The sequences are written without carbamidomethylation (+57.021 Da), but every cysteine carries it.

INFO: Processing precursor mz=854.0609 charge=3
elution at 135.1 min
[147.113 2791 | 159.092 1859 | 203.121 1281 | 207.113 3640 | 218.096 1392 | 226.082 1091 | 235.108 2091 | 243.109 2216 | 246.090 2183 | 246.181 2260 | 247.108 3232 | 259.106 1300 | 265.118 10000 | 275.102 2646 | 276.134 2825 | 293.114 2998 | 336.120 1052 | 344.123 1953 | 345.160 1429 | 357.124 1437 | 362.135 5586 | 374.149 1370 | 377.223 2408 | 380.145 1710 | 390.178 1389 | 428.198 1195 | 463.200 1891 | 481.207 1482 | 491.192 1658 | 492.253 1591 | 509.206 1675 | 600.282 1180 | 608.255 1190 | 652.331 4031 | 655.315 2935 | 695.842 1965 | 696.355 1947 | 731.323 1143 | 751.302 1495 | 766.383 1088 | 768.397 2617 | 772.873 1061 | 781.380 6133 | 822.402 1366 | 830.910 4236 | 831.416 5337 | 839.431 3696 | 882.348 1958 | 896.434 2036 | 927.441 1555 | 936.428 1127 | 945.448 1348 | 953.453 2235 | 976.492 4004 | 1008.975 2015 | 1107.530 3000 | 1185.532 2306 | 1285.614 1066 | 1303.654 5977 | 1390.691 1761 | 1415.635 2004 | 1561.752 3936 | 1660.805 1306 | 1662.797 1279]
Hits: {"EYSFQNMVGNSPVMHAIYDMVK": "99%"}
Precursor error: +0.5 ppm
Explained intensity: 75%
Backbone bonds with an ion: 16 of 21
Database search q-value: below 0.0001
Source protein: Regulator protein pilR (pilR, Q6MMW0)
Protein positions: 137-158
Organism: Bdellovibrio bacteriovorus
Precursor neutral mass: 2559.161 Da
Ions assigned:
[147.113 2791 "y1" | 159.092 1859 "unassigned" | 203.121 1281 "unassigned" | 207.113 3640 "internal-SF-CO" | 218.096 1392 "internal-NM-CO" | 226.082 1091 "unassigned" | 235.108 2091 "internal-SF" | 243.109 2216 "internal-QN" | 246.090 2183 "internal-NM" | 246.181 2260 "y2" | 247.108 3232 "unassigned" | 259.106 1300 "internal-GNS" | 265.118 10000 "a2" | 275.102 2646 "b2-H2O" | 276.134 2825 "internal-FQ" | 293.114 2998 "b2" | 336.120 1052 "unassigned" | 344.123 1953 "unassigned" | 345.160 1429 "internal-NMV" | 357.124 1437 "unassigned" | 362.135 5586 "b3-H2O" | 374.149 1370 "internal-QNM" | 377.223 2408 "y3" | 380.145 1710 "b3" | 390.178 1389 "internal-FQN" | 428.198 1195 "unassigned" | 463.200 1891 "unassigned" | 481.207 1482 "unassigned" | 491.192 1658 "unassigned" | 492.253 1591 "y4" | 509.206 1675 "b4-H2O" | 600.282 1180 "unassigned" | 608.255 1190 "unassigned" | 652.331 4031 "y11++" | 655.315 2935 "y5" | 695.842 1965 "y12++" | 696.355 1947 "unassigned" | 731.323 1143 "unassigned" | 751.302 1495 "b6-H2O" | 766.383 1088 "unassigned" | 768.397 2617 "y6" | 772.873 1061 "y14-NH3++" | 781.380 6133 "y14++" | 822.402 1366 "y7-NH3" | 830.910 4236 "y15++" | 831.416 5337 "y15++ M+1" | 839.431 3696 "y7" | 882.348 1958 "b7-H2O" | 896.434 2036 "y16++" | 927.441 1555 "unassigned" | 936.428 1127 "unassigned" | 945.448 1348 "unassigned" | 953.453 2235 "unassigned" | 976.492 4004 "y8" | 1008.975 2015 "y18-NH3++" | 1107.530 3000 "y9" | 1185.532 2306 "unassigned" | 1285.614 1066 "unassigned" | 1303.654 5977 "y11" | 1390.691 1761 "y12" | 1415.635 2004 "unassigned" | 1561.752 3936 "y14" | 1660.805 1306 "y15" | 1662.797 1279 "unassigned"]

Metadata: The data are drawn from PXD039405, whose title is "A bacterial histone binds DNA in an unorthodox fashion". Sample details: organism: Bdellovibrio bacteriovorus; material: cells; extract: whole cell extract; method: Q Exactive, HCD, 120 min gradient. The protein sample was treated with trypsin for digestion. Precursor fragmentation: HCD.